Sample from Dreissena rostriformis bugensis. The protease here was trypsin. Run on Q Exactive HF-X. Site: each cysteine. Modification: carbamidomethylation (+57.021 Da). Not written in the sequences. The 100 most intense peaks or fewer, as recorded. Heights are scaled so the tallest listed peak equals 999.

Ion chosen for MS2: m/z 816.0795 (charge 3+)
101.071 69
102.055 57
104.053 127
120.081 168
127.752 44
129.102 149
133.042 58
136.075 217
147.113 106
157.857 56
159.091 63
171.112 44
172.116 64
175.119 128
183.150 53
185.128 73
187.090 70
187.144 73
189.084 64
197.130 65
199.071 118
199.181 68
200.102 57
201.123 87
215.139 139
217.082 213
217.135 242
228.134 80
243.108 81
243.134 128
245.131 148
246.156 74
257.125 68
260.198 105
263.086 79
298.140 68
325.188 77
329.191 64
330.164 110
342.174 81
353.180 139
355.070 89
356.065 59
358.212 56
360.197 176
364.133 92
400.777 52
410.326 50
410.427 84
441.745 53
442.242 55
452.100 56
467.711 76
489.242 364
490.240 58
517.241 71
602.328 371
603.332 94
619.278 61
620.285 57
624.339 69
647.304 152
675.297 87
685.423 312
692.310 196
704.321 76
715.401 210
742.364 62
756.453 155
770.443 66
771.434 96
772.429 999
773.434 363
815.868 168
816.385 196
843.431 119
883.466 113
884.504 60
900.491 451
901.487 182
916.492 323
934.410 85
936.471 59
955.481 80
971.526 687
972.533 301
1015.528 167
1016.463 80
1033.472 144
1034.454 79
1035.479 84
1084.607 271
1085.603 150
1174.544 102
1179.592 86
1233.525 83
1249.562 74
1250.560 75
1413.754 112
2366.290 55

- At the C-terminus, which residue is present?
  The residue is arginine (R).

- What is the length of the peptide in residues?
  22 residues in total.

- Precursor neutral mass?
  In daltons, 2445.217, from (m/z − 1.00728) × 3.

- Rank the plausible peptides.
  MMTTNINQVSEILAQGLLENAR
Est. probability: 90%

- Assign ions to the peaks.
  175.119,y(1)+
246.156,y(2)+
360.197,y(3)+
489.242,y(4)+
602.328,y(5)+
715.401,y(6)+
358.212,y(6)++
772.429,y(7)+
900.491,y(8)+
971.526,y(9)+
1084.607,y(10)+
1413.754,y(13)+
263.086,b(2)+
364.133,b(3)+
692.310,b(6)+
934.410,b(8)+
1033.472,b(9)+
1249.562,b(11)+
883.466,y(8)-NH3+
441.745,y(8)-H2O++
442.242,y(8)-NH3++
675.297,b(6)-NH3+
1016.463,b(9)-NH3+
171.112,int GL
185.128,int LA
199.071,int SE-H2O
200.102,int AQ
215.139,int EI-CO
217.082,int SE
228.134,int NI
243.108,int NQ
243.134,int EI
257.125,int AQG
330.164,int SEI
342.174,int NIN
101.071,imm Q
102.055,imm E
104.053,imm M
603.332,y(5)+ isotope
773.434,y(7)+ isotope
901.487,y(8)+ isotope
972.533,y(9)+ isotope
1085.603,y(10)+ isotope
1250.560,b(11)+ isotope

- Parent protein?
  Cytochrome P450 (DPMN_106584, A0A9D4QJ26, Dreissena polymorpha), residues 150 to 171.

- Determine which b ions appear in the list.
  b2, b3, b6, b8, b9 and b11.

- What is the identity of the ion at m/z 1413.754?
  m/z 1413.754 is labelled y(13)+, which refers to the last 13 residues (SEILAQGLLENAR), charge 1+.

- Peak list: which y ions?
  y1, y2, y3, y4, y5, y6, y7, y8, y9, y10 and y13.